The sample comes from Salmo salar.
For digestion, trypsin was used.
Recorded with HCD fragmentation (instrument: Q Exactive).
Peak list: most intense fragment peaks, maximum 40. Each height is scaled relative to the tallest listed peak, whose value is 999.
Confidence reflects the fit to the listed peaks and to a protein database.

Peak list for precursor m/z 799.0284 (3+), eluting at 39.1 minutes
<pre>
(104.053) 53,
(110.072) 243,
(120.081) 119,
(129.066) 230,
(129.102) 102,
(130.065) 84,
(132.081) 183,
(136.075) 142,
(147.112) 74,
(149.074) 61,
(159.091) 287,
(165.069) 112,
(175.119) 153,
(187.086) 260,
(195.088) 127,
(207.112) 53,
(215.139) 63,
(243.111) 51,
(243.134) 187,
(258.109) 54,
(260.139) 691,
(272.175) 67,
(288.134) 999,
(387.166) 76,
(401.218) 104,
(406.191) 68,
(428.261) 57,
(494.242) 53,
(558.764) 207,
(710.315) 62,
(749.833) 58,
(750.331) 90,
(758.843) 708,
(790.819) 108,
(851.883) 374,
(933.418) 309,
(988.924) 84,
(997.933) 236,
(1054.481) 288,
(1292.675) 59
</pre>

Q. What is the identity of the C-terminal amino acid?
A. Arginine (R)

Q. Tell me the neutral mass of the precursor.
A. In daltons, 2394.063, from (m/z − 1.00728) × 3.

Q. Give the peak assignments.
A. 136.08 (imm(Y)), 159.09 (imm(W)), 175.12 (y1), 215.14 (int. IE-CO), 243.13 (int. IE), 260.14 (a2), 288.13 (b2), 401.22 (b3), 428.26 (y4), 494.24 (y8 2+), 558.76 (y9 2+), 710.32 (y12 2+), 749.83 (y13-H2O 2+), 750.33 (y13-NH3 2+), 758.84 (y13 2+), 851.88 (y14 2+), 933.42 (y15 2+), 988.92 (y16-H2O 2+), 997.93 (y16 2+), 1054.48 (y17 2+)

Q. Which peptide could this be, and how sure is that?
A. TWIEYWPTSDEC(cam)NERGPVR (confidence 0.99)

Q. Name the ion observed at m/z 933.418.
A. The identity of the m/z 933.418 peak is y15 2+: the last 15 residues (YWPTSDECNERGPVR), charge 2+.

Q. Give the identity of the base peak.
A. Identity of m/z 288.134: b2 - the first 2 residues (TW), charge 1+.

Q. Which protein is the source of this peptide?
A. LOW QUALITY PROTEIN: complement C3 (LOC106586139, A0A1S3PMF1), residues 1611 to 1629.

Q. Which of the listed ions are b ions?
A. b2 and b3.